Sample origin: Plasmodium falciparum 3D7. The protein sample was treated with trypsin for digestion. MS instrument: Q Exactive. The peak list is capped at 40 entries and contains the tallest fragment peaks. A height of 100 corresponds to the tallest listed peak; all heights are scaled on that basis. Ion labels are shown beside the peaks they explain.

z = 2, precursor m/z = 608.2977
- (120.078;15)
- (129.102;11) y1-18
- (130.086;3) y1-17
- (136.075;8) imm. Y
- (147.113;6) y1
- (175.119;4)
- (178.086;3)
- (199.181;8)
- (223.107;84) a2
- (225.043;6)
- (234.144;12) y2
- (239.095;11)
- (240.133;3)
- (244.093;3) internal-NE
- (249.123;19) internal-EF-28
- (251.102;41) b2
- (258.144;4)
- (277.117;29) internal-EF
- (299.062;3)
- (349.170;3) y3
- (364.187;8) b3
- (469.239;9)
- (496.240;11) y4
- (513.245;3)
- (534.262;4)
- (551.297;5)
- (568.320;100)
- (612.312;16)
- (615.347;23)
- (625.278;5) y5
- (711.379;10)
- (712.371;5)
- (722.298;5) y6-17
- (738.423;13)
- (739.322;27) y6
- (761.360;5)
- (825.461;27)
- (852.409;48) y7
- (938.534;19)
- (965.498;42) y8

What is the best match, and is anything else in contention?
{"SYILNEFDSK": "99%"}

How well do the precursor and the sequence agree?
Referenced to the computed m/z of 608.2982, the error is -0.9 ppm.